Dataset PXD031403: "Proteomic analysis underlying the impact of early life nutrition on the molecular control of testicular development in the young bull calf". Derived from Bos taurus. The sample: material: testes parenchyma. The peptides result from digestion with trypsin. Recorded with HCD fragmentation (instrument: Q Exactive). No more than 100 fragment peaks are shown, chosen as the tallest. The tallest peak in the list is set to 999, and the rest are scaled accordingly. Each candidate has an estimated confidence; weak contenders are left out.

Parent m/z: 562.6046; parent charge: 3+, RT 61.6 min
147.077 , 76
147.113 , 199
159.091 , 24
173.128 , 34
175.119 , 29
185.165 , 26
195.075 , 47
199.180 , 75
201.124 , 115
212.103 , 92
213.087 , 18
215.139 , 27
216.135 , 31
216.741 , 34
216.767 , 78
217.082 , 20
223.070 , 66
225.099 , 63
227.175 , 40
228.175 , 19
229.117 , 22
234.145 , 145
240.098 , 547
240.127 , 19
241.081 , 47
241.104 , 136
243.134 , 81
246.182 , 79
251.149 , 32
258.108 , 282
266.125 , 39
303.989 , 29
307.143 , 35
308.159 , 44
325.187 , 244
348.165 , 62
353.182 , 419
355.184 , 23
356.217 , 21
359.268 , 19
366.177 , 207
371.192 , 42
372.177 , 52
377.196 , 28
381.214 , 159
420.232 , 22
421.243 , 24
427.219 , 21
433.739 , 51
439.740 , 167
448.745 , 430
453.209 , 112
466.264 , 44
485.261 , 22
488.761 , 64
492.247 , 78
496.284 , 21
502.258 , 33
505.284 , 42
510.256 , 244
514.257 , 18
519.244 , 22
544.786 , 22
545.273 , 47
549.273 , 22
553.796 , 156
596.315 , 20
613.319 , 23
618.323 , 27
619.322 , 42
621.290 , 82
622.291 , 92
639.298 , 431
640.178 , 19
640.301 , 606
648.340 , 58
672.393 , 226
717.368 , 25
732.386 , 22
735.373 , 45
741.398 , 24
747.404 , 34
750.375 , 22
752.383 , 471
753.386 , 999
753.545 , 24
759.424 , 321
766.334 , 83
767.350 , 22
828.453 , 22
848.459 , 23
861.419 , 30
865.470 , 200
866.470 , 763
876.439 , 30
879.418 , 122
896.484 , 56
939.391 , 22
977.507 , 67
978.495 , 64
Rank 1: HQPSWSSEVVELC[Carbamidomethyl]K (prob. 90%)
Molecular formula: C73H112N20O24S; Theoretical neutral mass: 1684.7879 Da; Bonds covered: 8 of 13; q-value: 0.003; Organism: Bos taurus
Peak labels:
147.113,y_1
648.340,y_5
266.125,b_2
307.143,y_2
747.404,y_6
876.439,y_7
159.091,imm. W
549.273,y_4
939.391,b_8
420.232,y_3
Looks chimeric with: EQILEEFSK (2+), giving y_2 234.145, b_2 258.108, b_3 371.192, y_3 381.214, y_4 510.256, b_5 613.319, y_5 639.298, y_6 752.383, y_7 865.470